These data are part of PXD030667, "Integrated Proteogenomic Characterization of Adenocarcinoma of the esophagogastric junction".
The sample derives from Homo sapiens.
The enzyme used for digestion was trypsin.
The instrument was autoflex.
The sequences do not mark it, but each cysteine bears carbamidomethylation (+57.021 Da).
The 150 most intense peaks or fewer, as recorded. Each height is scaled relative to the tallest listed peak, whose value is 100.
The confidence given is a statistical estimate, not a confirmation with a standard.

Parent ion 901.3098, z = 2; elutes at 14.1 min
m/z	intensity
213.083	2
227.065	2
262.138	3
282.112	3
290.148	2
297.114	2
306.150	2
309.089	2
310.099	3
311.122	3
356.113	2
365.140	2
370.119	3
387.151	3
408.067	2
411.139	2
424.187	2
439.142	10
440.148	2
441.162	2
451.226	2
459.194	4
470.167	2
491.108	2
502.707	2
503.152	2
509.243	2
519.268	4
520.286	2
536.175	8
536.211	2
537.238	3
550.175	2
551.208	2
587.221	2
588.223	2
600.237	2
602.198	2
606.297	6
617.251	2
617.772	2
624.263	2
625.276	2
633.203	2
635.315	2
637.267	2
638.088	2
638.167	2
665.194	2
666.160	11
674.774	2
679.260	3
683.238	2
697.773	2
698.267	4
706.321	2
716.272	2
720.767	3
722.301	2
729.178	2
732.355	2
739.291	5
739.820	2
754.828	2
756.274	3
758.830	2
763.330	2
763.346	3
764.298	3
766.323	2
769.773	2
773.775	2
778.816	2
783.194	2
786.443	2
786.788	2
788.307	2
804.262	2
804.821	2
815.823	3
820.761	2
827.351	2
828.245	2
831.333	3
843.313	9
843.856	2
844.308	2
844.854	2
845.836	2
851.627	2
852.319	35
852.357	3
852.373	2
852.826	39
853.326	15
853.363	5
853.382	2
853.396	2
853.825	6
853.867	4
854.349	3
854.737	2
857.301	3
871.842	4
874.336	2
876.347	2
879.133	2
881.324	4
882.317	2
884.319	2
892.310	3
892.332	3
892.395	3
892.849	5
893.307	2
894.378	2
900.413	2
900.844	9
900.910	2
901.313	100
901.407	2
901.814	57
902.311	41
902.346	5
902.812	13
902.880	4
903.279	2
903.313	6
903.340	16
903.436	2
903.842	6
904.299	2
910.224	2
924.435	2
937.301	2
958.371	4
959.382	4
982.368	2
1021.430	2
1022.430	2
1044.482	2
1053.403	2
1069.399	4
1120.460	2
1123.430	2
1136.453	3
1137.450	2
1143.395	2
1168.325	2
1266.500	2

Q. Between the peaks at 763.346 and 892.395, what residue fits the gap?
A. The step is 129.049; glutamate (E) has residue mass 129.043 and matches it.

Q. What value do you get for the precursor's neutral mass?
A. From (m/z − 1.00728) × 2 we get 1800.605 Da.

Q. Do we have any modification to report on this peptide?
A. Yes, namely cyclisation to pyroglutamate on the N-terminus and phosphorylation on T3.

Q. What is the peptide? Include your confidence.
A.
* [Gln->pyro-Glu]-QDT[Phospho]EEDEEEDEKDK | 99%

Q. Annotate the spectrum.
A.
227.07 → b2
262.14 → y2
310.10 → b3-H3PO4
439.14 → b4-H3PO4
440.15 → b4-H3PO4 13C
502.71 → y8-NH3 2+
519.27 → y4
638.17 → a5
666.16 → b5
697.77 → y11 2+
739.29 → y12-H3PO4 2+
763.35 → y6
828.25 → b13 2+
852.32 → precursor-H3PO4 2+
852.83 → precursor-H3PO4 2+ 13C
853.33 → precursor-H3PO4 2+ 13C2
892.31 → precursor-H2O 2+
892.40 → y7
901.31 → precursor 2+
901.81 → precursor 2+ 13C
902.31 → precursor 2+ 13C2
902.81 → precursor 2+ 13C3
910.22 → b7
1021.43 → y8
1022.43 → y8 13C
1136.45 → y9
1137.45 → y9 13C
1168.33 → b9

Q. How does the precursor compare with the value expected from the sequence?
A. theoretical_mz=901.3122; error=-2.7 ppm.

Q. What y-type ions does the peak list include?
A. y2, y4, y6, y7, y8, y9 and y11.

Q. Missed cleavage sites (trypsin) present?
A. The number of missed sites is 1: after K12.